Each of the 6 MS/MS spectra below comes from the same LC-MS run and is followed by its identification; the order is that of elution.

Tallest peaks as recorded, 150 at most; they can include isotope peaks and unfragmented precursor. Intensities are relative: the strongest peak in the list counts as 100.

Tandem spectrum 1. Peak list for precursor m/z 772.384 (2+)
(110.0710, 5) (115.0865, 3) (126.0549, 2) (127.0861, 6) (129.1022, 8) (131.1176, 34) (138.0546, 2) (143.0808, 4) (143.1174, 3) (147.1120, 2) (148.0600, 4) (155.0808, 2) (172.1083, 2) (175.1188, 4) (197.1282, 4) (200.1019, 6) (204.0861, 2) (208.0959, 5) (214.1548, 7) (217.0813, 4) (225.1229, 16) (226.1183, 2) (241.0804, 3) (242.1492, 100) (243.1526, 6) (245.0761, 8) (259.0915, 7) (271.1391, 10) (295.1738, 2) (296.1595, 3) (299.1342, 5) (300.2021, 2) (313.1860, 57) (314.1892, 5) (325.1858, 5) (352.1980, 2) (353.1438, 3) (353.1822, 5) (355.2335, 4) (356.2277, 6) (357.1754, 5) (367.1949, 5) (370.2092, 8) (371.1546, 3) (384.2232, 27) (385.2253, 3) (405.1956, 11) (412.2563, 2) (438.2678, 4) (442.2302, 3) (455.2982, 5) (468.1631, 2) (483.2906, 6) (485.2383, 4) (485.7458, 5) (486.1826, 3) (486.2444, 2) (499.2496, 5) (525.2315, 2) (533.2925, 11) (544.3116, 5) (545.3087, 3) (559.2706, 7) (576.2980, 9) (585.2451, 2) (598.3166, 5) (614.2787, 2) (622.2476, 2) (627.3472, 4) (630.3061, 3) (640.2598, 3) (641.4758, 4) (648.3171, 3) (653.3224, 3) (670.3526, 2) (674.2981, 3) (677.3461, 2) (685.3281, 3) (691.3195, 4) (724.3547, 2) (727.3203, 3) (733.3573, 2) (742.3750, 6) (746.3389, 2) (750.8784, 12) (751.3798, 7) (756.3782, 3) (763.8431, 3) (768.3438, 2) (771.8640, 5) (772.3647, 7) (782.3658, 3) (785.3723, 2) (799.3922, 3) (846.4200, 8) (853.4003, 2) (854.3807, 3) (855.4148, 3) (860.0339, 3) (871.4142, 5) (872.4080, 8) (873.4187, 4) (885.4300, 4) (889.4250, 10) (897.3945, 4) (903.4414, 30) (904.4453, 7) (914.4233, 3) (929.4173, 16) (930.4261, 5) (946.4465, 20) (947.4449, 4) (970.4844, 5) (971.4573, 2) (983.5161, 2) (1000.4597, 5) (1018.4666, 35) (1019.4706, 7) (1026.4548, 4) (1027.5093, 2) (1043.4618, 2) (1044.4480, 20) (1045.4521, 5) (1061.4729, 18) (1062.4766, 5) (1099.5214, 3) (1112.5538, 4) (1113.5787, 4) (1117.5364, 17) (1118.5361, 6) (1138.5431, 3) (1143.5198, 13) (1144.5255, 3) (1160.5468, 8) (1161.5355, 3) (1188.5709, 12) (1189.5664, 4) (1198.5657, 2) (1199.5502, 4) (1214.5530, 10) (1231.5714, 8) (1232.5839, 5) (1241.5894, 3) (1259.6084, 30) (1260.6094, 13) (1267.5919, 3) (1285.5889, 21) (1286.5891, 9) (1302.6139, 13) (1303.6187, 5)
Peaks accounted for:
242.1492 b2
313.1860 b3
384.2232 b4
1285.5889 y12-NH3
946.4465 y8
1044.4480 y9-NH3
1061.4729 y9
929.4173 y8-NH3
225.1229 b2-NH3
1143.5198 y10-NH3
1302.6139 y12
405.1956 y3
1214.5530 y11-NH3
889.4250 y7
271.1391 internal-QAA
576.2980 y4
1286.5891 y12-NH3 isotope
1231.5714 y11
1160.5468 y10
370.2092 internal-QAAV
259.0915 y2-H2O
214.1548 a2
559.2706 y4-NH3
200.1019 internal-QA
483.2906 b5
742.3750 internal-PTDK(carb)KE
243.1526 b2 isotope
356.2277 a4
127.0861 internal-GP-CO
1062.4766 y9 isotope
1045.4521 y9-NH3 isotope
871.4142 y7-H2O
930.4261 y8-NH3 isotope
367.1949 b4-NH3
455.2982 a5
1232.5839 y11 isotope
314.1892 b3 isotope
1303.6187 y12 isotope
598.3166 b6
357.1754 internal-AAVD
148.0600 y1
947.4449 y8 isotope
691.3195 y5
217.0813 internal-TD
143.0808 internal-AA
1144.5255 y10-NH3 isotope
296.1595 b3-NH3
385.2253 b4 isotope
115.0865 internal-AA-CO
674.2981 y5-NH3
371.1546 internal-DGPT
172.1083 internal-QA-CO
155.0808 internal-GP
295.1738 b3-H2O
300.2021 internal-K(carb)K
1043.4618 y9-H2O
Best hit: LQAAVDGPTDK(carb)KEE
Confidence: 85%
Not ruled out: LQAAVDGPTDKK(carb)EE (prob. 5%)
Observed mass: 1542.753 Da

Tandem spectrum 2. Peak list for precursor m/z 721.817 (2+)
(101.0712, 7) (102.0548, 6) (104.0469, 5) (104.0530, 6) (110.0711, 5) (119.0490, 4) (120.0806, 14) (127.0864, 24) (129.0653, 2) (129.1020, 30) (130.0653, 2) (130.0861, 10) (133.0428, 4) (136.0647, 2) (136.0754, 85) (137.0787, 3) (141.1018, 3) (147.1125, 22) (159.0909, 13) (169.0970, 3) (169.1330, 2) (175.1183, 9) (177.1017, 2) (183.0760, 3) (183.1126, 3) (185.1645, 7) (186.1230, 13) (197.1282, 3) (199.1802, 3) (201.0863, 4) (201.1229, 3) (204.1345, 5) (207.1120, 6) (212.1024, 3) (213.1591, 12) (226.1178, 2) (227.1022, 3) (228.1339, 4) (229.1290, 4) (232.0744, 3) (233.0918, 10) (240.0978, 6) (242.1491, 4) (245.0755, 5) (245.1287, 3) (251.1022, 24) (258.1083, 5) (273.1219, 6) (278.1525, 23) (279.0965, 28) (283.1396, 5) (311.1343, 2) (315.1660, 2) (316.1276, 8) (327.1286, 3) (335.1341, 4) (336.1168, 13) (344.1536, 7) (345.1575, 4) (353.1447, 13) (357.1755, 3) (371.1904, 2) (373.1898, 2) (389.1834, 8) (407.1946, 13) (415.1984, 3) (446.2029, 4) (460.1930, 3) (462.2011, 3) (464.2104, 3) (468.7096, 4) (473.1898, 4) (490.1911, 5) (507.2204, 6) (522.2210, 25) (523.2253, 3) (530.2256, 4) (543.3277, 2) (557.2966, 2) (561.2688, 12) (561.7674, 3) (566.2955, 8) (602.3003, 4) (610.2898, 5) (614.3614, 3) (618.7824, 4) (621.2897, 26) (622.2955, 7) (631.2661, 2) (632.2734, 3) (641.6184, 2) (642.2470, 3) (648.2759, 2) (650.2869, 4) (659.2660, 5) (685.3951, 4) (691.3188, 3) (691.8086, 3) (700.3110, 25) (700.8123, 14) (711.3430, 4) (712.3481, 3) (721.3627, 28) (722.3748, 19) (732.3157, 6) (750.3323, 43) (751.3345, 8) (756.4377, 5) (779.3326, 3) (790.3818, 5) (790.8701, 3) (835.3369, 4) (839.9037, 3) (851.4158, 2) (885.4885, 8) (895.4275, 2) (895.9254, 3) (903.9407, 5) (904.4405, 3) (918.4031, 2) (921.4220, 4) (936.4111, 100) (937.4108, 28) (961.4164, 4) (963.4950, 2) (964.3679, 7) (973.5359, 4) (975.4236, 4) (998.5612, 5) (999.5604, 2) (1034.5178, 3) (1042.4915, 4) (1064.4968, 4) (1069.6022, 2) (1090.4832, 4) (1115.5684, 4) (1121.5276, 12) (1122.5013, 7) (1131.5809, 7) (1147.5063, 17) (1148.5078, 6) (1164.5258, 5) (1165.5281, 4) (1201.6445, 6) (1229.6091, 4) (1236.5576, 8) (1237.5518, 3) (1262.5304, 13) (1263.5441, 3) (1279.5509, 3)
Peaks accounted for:
936.4111 y7
136.0754 Imm-Y
750.3323 y6
129.1020 y1-H2O
937.4108 y7 isotope
279.0965 b2
621.2897 y5
522.2210 y4
251.1022 a2
278.1525 y2
147.1125 y1
1147.5063 y9-NH3
1262.5304 y10-NH3
336.1168 b3
407.1946 y3
159.0909 Imm-W
130.0861 y1-NH3
389.1834 y3-H2O
316.1276 internal-WE
751.3345 y6 isotope
344.1536 internal-DGK(carb)
622.2955 y5 isotope
1148.5078 y9-NH3 isotope
732.3157 y6-H2O
507.2204 b4
102.0548 Imm-E
104.0530 Imm-M
1164.5258 y9
245.0755 internal-DE
490.1911 b4-NH3
530.2256 internal-WEVD
1165.5281 y9 isotope
229.1290 internal-GK(carb)
1090.4832 y8-NH3
468.7096 y7(2+)
473.1898 internal-EVDE
1279.5509 y10
523.2253 y4 isotope
415.1984 internal-WEV
460.1930 y7-NH3(2+)
1263.5441 y10-NH3 isotope
137.0787 Imm-Y isotope
918.4031 y7-H2O
Best hit: YDGK(carb)WEVDEMK
Confidence: 85%
Not ruled out: another sequence or form (prob. 15%)
Observed mass: 1441.619 Da

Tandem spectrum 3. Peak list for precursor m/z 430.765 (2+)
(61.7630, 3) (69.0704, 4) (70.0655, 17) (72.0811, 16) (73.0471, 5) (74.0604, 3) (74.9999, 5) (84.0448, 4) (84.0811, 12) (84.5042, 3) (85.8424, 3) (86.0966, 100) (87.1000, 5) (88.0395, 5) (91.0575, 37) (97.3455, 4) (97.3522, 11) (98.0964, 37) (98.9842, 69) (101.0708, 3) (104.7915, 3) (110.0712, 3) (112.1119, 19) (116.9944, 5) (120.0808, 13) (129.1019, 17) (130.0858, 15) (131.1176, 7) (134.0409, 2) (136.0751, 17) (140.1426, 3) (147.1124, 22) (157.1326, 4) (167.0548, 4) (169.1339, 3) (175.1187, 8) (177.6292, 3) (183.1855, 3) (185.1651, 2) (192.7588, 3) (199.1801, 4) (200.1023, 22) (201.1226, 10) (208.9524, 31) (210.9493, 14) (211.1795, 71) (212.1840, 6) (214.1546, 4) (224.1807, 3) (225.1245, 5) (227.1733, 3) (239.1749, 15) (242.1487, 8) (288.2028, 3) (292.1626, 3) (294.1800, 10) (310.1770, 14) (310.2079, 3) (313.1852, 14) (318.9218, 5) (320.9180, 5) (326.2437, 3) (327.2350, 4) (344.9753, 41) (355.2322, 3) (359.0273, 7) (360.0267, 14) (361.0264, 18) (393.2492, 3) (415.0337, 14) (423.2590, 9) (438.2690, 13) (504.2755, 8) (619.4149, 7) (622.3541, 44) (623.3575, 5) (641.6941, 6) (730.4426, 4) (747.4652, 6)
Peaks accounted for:
86.0966 Imm-L/I
211.1795 a2
622.3541 y5
147.1124 y1
112.1119 a1
129.1019 y1-H2O
136.0751 Imm-Y
72.0811 Imm-V
130.0858 y1-NH3
239.1749 b2
313.1852 internal-AQL
310.1770 y2
438.2690 b4
84.0811 Imm-K-NH3
423.2590 y3
212.1840 a2 isotope
623.3575 y5 isotope
87.1000 Imm-L/I isotope
84.0448 Imm-Q-NH3
292.1626 y2-H2O
310.2079 b3
101.0708 Imm-Q
Best hit: (+26)-LVAQLYK
Confidence: 90%
Not ruled out: none close
Observed mass: 859.515 Da

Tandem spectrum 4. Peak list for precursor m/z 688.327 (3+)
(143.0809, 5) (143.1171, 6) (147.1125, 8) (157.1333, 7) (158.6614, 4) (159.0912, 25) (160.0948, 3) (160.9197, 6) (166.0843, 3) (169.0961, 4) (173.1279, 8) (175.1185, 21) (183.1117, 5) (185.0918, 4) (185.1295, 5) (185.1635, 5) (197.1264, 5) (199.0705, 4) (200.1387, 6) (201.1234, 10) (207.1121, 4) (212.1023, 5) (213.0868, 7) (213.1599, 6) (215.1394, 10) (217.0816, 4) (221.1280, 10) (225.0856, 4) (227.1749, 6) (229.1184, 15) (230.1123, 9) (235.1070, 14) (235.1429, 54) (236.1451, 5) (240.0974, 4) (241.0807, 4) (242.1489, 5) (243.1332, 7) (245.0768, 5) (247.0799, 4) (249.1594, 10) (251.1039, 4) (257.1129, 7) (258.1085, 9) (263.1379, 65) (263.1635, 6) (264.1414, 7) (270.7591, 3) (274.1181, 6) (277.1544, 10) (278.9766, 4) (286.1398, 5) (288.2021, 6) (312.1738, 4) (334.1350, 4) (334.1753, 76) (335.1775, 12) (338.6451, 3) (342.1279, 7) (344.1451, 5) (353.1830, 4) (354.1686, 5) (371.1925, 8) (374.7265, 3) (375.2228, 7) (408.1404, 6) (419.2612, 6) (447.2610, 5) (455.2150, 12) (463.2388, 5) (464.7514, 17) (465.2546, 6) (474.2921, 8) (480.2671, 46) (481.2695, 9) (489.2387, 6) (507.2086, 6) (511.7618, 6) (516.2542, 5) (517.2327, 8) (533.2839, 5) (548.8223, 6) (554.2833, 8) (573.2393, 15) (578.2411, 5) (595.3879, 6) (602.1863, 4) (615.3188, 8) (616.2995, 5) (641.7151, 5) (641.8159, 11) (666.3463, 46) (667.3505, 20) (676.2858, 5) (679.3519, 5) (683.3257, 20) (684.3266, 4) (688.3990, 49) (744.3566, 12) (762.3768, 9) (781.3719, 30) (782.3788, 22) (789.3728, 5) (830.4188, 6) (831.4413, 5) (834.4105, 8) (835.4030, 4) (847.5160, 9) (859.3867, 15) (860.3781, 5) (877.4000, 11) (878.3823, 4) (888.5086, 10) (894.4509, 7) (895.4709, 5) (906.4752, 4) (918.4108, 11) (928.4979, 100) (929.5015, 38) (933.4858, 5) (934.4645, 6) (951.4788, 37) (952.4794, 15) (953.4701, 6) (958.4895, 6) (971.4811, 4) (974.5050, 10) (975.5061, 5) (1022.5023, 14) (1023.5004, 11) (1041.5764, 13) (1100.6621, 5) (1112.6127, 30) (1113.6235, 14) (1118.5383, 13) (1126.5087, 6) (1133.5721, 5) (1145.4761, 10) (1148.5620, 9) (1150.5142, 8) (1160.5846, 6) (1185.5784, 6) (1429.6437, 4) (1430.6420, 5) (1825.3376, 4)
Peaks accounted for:
666.3463 y5
480.2671 y4
951.4788 y8
781.3719 y6
159.0912 Imm-W
782.3788 y6 isotope
175.1185 y1
667.3505 y5 isotope
952.4794 y8 isotope
859.3867 b7-H2O
744.3566 b6-H2O
877.4000 b7
258.1085 b2
481.2695 y4 isotope
230.1123 a2
517.2327 b4-NH3
371.1925 b3
1150.5142 b10-H2O
615.3188 b5-H2O
894.4509 y7
507.2086 internal-YVED
1185.5784 y10
408.1404 internal-EDY
511.7618 y9(2+)
354.1686 b3-NH3
344.1451 internal-VED
242.1489 internal-AGI
1430.6420 y12 isotope
616.2995 b5-NH3
463.2388 y4-NH3
286.1398 internal-GID
1429.6437 y12
353.1830 b3-H2O
241.0807 b2-NH3
240.0974 b2-H2O
312.1738 y2
160.0948 Imm-W isotope
Best hit: QELYVEDYAGIDWPAHR selected as M+1
Confidence: 99%
Not ruled out: none close
Observed mass: 2061.959 Da (M+1 peak)

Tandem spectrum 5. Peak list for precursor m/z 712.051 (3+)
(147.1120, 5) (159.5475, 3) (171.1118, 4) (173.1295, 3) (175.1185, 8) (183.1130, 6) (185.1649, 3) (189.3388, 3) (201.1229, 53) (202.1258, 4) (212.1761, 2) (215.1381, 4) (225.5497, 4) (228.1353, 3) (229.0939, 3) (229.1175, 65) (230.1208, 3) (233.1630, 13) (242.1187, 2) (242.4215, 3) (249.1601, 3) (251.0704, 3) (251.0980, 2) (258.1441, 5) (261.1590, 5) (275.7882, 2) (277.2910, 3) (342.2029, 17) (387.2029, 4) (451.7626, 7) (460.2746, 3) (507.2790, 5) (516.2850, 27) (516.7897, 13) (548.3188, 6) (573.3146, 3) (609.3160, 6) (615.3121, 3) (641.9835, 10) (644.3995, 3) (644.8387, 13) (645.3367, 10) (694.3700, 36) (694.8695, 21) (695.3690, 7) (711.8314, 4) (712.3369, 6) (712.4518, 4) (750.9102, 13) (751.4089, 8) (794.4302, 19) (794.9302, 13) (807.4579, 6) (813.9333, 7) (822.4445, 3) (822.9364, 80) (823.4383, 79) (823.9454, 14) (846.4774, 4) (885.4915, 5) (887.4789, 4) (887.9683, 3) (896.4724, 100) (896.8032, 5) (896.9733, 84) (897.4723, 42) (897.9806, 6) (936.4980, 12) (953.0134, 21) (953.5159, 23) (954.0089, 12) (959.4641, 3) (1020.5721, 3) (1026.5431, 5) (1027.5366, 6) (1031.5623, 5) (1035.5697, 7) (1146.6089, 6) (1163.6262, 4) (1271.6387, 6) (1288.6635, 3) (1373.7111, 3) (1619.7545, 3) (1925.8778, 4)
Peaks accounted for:
896.4724 y16(2+)
896.9733 y16(2+) isotope
822.9364 y15(2+)
823.4383 y15(2+) isotope
229.1175 b2
201.1229 a2
897.4723 y16(2+) 2nd isotope
694.3700 y12(2+)
516.2850 y8(2+)
953.5159 y17(2+) isotope
953.0134 y17(2+)
694.8695 y12(2+) isotope
794.4302 y14(2+)
342.2029 b3
823.9454 y15(2+) 2nd isotope
644.8387 y11(2+)
233.1630 internal-LF-CO
750.9102 y13(2+)
794.9302 y14(2+) isotope
516.7897 y8(2+) isotope
645.3367 y11(2+) isotope
175.1185 y1
751.4089 y13(2+) isotope
695.3690 y12(2+) 2nd isotope
451.7626 y7(2+)
813.9333 y15-H2O(2+)
897.9806 y16(2+) 3rd isotope
548.3188 y4
1271.6387 y11-NH3
609.3160 y10(2+)
885.4915 y7-NH3
258.1441 internal-GSI
261.1590 internal-LF
1031.5623 y8
507.2790 y8-H2O(2+)
171.1118 internal-VA
202.1258 a2 isotope
615.3121 b6-H2O
887.9683 y16-NH3(2+)
1288.6635 y11
230.1208 b2 isotope
Best hit: DLLFGSIVAADEPTRPIYR selected as M+1
Confidence: 99%
Not ruled out: none close
Observed mass: 2133.131 Da (M+1 peak)

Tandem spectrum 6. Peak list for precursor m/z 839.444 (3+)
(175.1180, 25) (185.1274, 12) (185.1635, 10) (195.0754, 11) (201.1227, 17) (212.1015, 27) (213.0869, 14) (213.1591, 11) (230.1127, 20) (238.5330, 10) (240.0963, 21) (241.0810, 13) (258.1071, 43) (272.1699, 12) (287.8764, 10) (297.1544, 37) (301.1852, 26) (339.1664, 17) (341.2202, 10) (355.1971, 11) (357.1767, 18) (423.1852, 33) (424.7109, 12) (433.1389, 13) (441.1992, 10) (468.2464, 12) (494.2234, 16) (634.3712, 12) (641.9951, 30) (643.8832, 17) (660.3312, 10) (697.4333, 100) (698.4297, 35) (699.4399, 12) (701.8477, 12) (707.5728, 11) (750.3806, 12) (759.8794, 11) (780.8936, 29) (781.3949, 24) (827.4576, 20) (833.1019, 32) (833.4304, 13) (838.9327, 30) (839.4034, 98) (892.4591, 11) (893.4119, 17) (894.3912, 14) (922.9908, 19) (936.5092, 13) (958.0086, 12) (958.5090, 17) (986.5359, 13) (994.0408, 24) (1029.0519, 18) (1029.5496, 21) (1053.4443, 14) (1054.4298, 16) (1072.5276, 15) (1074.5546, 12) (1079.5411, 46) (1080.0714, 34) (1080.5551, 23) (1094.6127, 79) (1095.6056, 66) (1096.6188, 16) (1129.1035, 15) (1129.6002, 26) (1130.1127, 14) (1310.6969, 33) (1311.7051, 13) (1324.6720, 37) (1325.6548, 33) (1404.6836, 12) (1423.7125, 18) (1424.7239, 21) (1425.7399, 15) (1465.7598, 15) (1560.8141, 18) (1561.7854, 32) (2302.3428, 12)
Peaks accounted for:
697.4333 y7
1094.6127 y10
258.1071 b2
1324.6720 y12
833.1019 precursor-NH3(3+)
780.8936 y14(2+)
212.1015 internal-PN
1129.6002 y22(2+) isotope
175.1180 y1
781.3949 y14(2+) isotope
240.0963 b2-H2O
1029.5496 y20(2+) isotope
1424.7239 y13 isotope
230.1127 a2
357.1767 b3
1560.8141 y14
1423.7125 y13
1029.0519 y20(2+)
958.5090 y18(2+) isotope
201.1227 internal-VT
339.1664 b3-H2O
1129.1035 y22(2+)
213.0869 internal-DP
936.5092 b10-H2O
833.4304 precursor-NH3(3+) isotope
241.0810 b2-NH3
701.8477 b14-H2O(2+)
958.0086 y18(2+)
1074.5546 b11-NH3
750.3806 b15-H2O(2+)
441.1992 b4-NH3
Best hit: QEVTAAAGLLHVDDPNWPGIGVVR selected as M+2
Confidence: 90%
Not ruled out: none close
Observed mass: 2515.310 Da (M+2 peak)

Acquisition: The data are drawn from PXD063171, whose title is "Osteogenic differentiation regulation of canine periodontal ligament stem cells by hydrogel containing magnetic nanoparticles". Species: Canis lupus lupus. Sample details: material: periodontal ligament stem cells. Protease: trypsin. Acquired on Q Exactive.